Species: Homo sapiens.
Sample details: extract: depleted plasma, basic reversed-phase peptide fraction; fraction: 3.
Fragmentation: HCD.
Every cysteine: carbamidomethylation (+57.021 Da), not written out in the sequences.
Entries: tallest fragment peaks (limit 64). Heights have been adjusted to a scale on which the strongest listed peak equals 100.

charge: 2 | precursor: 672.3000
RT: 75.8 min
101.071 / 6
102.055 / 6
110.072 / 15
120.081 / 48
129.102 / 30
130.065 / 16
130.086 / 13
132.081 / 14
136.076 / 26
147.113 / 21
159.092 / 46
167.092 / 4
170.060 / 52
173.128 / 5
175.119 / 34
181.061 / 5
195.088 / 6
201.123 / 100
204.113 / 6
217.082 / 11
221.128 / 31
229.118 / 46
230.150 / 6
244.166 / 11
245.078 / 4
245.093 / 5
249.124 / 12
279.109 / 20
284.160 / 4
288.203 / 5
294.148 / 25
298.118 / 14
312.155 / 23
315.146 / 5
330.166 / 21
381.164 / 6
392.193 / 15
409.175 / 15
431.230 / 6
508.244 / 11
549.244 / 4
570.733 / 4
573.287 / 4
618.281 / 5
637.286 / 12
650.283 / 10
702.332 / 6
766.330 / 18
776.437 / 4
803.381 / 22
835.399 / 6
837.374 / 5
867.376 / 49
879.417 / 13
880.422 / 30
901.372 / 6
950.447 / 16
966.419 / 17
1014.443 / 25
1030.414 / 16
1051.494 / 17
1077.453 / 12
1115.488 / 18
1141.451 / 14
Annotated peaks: a2 = 201.123, y7 = 867.376, imm(F) = 120.081, b2 = 229.118, int. TF-CO = 221.128, y1-H2O = 129.102, y8 = 1014.443, y2 = 294.148, b3-H2O = 312.155, y7-CH4SO = 803.381, y1 = 147.113, b3 = 330.166, y6 = 766.330, y9 = 1115.488, y9-CH4SO = 1051.494, y8-CH4SO = 950.447, y3 = 409.175, y1-NH3 = 130.086, y5 = 637.286, int. TF = 249.124, y4 = 508.244, y6-CH4SO = 702.332, y2-CH4SO = 230.150, imm(E) = 102.055, y9-H2O++ = 549.244, y5-CH4SO = 573.287
Peptide call: DLTFTEEVDM[Oxidation]K 90%
PTMs: oxidation on M10; Elemental formula: C57H90N12O23S; Calculated mass: 1342.5962 Da; Error: -8.0 ppm; Intensity explained: 55%; Backbone bonds with an ion: 9 of 10; Protein's organism: Homo sapiens; Observed mass: 1342.585 Da